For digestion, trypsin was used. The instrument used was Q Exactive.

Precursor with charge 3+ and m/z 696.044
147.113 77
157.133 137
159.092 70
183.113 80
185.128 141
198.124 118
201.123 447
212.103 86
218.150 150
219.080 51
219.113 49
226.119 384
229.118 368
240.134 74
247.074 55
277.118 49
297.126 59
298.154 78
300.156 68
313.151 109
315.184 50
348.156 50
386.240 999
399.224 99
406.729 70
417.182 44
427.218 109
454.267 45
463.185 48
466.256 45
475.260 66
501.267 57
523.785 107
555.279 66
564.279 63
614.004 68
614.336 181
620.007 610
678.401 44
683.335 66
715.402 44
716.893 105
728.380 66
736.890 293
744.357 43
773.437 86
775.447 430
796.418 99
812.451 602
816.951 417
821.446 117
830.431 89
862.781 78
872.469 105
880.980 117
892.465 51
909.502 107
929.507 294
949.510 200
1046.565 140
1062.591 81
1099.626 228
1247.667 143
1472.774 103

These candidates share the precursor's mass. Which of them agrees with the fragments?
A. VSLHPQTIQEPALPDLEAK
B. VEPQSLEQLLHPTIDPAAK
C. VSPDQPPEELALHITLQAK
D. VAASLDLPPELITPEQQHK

The answer is B. Count the b and y ions that match: 2 for A, 18 for B, 2 for C and 1 for D.

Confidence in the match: confident, 99%
What each peak is: y1 147.113, int(PQ-CO) 198.124, a2 201.123, y2 218.150, int(PQ) 226.119, b2 229.118, int(PAA) 240.134, int(PQS) 313.151, y4 386.240, y8²⁺ 406.729, int(PTID) 427.218, y9-H2O²⁺ 466.256, y9²⁺ 475.260, y5 501.267, int(PQSLE) 555.279, y17³⁺ 620.007, int(PQSLEQ) 683.335, y7 715.402, y13²⁺ 716.893, b13-NH3²⁺ 728.380, b13²⁺ 736.890, y14²⁺ 773.437, y8 812.451, y15²⁺ 816.951, y16-NH3²⁺ 872.469, y16²⁺ 880.980, y17²⁺ 929.507, y9 949.510, y10 1062.591, b13 1472.774